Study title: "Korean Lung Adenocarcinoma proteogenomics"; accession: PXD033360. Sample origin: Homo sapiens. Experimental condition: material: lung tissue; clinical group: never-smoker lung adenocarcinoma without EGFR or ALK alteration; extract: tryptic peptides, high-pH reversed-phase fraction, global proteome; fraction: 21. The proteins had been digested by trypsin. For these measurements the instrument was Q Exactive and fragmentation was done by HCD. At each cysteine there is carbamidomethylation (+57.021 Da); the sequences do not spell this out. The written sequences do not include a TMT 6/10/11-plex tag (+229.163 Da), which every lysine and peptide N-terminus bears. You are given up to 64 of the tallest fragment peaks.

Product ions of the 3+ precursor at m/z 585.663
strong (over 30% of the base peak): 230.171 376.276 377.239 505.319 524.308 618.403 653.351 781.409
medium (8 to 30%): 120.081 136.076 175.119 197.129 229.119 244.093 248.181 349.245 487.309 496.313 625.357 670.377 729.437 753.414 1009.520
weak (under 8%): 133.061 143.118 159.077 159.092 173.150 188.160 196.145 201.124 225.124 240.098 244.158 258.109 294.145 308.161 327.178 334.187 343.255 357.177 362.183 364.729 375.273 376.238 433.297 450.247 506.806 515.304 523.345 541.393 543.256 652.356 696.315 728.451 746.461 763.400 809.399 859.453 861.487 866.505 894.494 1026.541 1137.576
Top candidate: FFEQLDQIEK (0.99)
Molecular formula: C76[13C]8H129N15[15N]2O23 | Backbone bonds with an ion: 9 of 9 | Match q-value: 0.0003 | Protein match: Transcription initiation factor TFIID subunit 4 (TAF4, O00268) | Protein positions: 946-955 | Precursor neutral mass: 1753.967 Da
Identified fragments: y1 (376.276), y2 (505.319), y3 (618.403), y4 (746.461), y5 (861.487), b1 (377.239), b2 (524.308), b3 (653.351), b4 (781.409), b5 (894.494), b6 (1009.520), b7 (1137.576), y2-H2O (487.309), y2-H2O++ (244.158), y4-H2O (728.451), y4-NH3 (729.437), y4-H2O++ (364.729), b4-H2O (763.400), a1 (349.245), a2 (496.313), a3 (625.357), a4 (753.414), int LD-CO (201.124), int LD (229.119), int EQ-H2O (240.098), int DQ (244.093), int EQ (258.109), int QLD (357.177), imm. F (120.081), whole tag (230.171)